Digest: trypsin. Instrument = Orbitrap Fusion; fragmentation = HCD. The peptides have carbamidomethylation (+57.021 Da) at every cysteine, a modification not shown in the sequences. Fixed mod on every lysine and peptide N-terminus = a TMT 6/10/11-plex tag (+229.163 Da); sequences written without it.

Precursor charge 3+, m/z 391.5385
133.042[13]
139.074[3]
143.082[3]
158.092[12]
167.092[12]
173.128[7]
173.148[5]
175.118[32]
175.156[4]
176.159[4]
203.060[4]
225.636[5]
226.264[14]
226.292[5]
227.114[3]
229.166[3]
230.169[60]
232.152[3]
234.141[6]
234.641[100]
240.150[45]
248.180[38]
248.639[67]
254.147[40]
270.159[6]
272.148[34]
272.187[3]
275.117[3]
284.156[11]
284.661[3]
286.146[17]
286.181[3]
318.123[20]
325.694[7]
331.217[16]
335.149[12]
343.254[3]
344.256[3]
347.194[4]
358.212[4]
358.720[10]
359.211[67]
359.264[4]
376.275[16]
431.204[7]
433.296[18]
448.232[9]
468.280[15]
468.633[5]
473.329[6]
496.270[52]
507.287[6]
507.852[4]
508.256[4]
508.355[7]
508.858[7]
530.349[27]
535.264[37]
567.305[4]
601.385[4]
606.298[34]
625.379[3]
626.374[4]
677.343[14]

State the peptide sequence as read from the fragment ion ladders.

From precursor m/z 391.5385 and charge 3+, the neutral mass comes to 1171.594 Da.

y series, C-terminal residue first, counted from water plus a proton (19.018):
y1 175.118: +156.100 = R
y2 335.149: +160.031 = C(+57.02)
y3 448.232: +113.083 = L/I
y4 535.264: +87.032 = S
y5 606.298: +71.034 = A
y6 677.343: +71.045 = A
Remainder from the last y ion to MH+: 495.26 = a gap consistent with E + H, after taking off the terminal +229.16

b-ion series, N-terminus onward, starting at 1.007 (a proton):
b1 359.211: +358.204 = E with the terminal +229.16
b2 496.270: +137.059 = H
b3 567.305: +71.035 = A

This spectrum was matched to EHAASLCR, which has a computed mass of 1171.597 Da. The steps do not tell L from I, so the letters chosen there are not shown by the ladders.

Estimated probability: 99%
Explained peaks: 359.211 = b1, 248.639 = b2(2+), 230.169 = intact tag, 496.270 = b2, 535.264 = y4, 606.298 = y5, 175.118 = y1, 318.123 = y2-17, 331.217 = a1, 468.280 = a2, 677.343 = y6, 133.042 = Imm-C(cam), 335.149 = y2, 158.092 = y1-17, 284.156 = b3(2+), 448.232 = y3, 431.204 = y3-17, 567.305 = b3, 143.082 = int(AA)